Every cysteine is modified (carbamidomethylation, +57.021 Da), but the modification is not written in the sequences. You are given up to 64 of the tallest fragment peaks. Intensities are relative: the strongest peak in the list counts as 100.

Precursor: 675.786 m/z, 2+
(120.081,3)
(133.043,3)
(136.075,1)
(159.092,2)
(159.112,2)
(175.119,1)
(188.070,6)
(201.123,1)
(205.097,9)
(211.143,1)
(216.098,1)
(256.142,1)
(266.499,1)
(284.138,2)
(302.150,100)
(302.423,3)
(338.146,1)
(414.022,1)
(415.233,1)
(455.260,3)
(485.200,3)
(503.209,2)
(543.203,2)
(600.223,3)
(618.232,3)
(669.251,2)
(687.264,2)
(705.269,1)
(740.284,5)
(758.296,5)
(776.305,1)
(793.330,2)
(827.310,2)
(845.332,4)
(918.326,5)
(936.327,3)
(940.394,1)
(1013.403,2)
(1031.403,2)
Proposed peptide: SGAGTEDSACIPW - 99%
Modifications: only the fixed ones
Explained intensity: 76%
Precursor neutral mass: 1349.557 Da
Order not fixed by the main ion series: S1-A3, G4-E6
Annotation: y2 302.15 | y1 205.10 | b9-18 758.30 | b10-18 918.33 | b6-18 485.20 | b10 936.33 | immonium C(cam) 133.04 | b7-18 600.22 | b7 618.23 | immonium W 159.09 | b6 503.21 | y2-18 284.14 | b11-18 1031.40 | y3 415.23 | b3 216.10 | b8 705.27 | b9 776.31 | internal-IP 211.14

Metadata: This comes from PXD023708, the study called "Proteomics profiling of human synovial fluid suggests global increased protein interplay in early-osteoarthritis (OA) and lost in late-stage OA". Organism of origin: Homo sapiens. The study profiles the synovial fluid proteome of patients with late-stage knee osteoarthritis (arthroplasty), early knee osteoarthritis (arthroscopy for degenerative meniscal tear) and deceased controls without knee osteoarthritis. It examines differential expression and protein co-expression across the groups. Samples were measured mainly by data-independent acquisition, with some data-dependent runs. Conditions of this sample: material: synovial fluid; clinical group: knee osteoarthritis. Proteins were cut into peptides with trypsin. Instrument: Q Exactive HF-X, HCD.